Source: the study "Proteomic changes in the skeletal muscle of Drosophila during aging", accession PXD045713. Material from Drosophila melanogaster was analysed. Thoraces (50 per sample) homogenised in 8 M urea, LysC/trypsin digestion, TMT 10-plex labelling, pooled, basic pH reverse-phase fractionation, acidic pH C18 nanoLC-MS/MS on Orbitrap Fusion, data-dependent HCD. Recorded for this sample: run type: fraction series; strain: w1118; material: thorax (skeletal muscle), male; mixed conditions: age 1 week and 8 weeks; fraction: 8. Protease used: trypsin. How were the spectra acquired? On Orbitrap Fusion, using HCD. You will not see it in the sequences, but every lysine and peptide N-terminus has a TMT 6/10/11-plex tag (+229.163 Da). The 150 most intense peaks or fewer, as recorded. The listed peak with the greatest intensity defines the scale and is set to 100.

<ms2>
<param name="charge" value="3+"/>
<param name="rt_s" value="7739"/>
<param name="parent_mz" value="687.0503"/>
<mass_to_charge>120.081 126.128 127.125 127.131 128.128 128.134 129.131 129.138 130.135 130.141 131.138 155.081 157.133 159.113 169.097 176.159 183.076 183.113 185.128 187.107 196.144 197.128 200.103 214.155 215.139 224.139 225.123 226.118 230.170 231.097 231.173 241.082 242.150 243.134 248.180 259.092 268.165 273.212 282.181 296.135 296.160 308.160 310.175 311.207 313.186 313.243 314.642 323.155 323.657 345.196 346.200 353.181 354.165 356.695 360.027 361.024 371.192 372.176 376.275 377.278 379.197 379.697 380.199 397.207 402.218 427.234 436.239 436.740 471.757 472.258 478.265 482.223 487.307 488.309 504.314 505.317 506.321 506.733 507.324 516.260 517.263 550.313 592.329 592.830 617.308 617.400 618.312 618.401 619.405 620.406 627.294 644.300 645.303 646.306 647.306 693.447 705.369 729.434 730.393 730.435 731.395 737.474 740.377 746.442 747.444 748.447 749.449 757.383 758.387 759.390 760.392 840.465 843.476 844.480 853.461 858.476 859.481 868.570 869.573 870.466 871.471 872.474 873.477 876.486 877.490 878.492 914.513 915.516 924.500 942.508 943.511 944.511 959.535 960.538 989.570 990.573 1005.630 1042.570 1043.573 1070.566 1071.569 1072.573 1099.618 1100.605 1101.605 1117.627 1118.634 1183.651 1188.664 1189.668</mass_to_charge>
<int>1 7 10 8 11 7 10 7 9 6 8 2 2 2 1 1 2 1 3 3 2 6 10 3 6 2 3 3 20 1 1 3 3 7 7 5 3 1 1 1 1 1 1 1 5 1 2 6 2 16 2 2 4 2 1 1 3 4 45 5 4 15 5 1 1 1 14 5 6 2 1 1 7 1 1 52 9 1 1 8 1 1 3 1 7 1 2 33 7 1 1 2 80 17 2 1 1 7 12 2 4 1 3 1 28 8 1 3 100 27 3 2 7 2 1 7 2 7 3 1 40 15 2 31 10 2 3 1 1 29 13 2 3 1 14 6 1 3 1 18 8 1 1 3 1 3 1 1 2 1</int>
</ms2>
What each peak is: 126.13 = reporter ion | 127.13 = reporter ion | 127.13 = reporter ion | 128.13 = reporter ion | 128.13 = reporter ion | 129.13 = reporter ion | 129.14 = reporter ion | 130.14 = reporter ion | 130.14 = reporter ion | 131.14 = reporter ion | 157.13 = internal LA-CO | 185.13 = internal LA | 200.10 = internal AQ | 214.16 = internal QL-CO | 215.14 = internal EL-CO | 225.12 = internal EL-H2O | 230.17 = cleaved tag | 231.10 = internal EE-CO | 231.17 = cleaved tag M+1 | 241.08 = internal EE-H2O | 242.15 = internal QL | 243.13 = internal EL | 259.09 = internal EE | 313.19 = internal LAQ | 345.20 = b1 | 346.20 = b1 M+1 | 353.18 = internal QLE-H2O | 354.17 = internal LEE-H2O | 371.19 = internal QLE | 372.18 = internal LEE | 376.28 = y1 | 377.28 = y1 M+1 | 402.22 = b2 | 487.31 = y2-H2O | 488.31 = y2-H2O M+1 | 505.32 = y2 | 506.32 = y2 M+1 | 507.32 = y2 M+2 | 516.26 = b3 | 517.26 = b3 M+1 | 550.31 = y7-H2O++ | 617.31 = a4 | 618.31 = a4 M+1 | 618.40 = y3 | 619.41 = y3 M+1 | 620.41 = y3 M+2 | 627.29 = b4-H2O | 645.30 = b4 | 646.31 = b4 M+1 | 647.31 = b4 M+2 | 729.43 = y4-H2O | 730.39 = a5 | 730.44 = y4-H2O M+1 | 731.40 = a5 M+1 | 740.38 = b5-H2O | 747.44 = y4 | 748.45 = y4 M+1 | 749.45 = y4 M+2 | 758.39 = b5 | 759.39 = b5 M+1 | 760.39 = b5 M+2 | 843.48 = a6 | 844.48 = a6 M+1 | 853.46 = b6-H2O | 858.48 = y5-H2O | 859.48 = y5-H2O M+1 | 871.47 = b6 | 872.47 = b6 M+1 | 873.48 = b6 M+2 | 876.49 = y5 | 877.49 = y5 M+1 | 878.49 = y5 M+2 | 914.51 = a7 | 915.52 = a7 M+1 | 924.50 = b7-H2O | 942.51 = b7 | 943.51 = b7 M+1 | 944.51 = b7 M+2 | 989.57 = y6 | 990.57 = y6 M+1 | 1042.57 = a8 | 1043.57 = a8 M+1 | 1070.57 = b8 | 1071.57 = b8 M+1 | 1072.57 = b8 M+2 | 1099.62 = y7-H2O | 1100.61 = y7-NH3 | 1101.61 = y7-NH3 M+1 | 1117.63 = y7 | 1118.63 = y7 M+1 | 1183.65 = b9 | 1188.66 = y8 | 1189.67 = y8 M+1
Candidate: DGNELLAQLEELEK
Certainty: very strong
Other candidates: none
Molecular formula: C84[13C]8H153N19[15N]2O31
Monoisotopic mass: 2058.1250 Da
Matched intensity: 86%
Cleavages seen: 13 of 13
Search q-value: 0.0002
Measured neutral mass: 2058.129 Da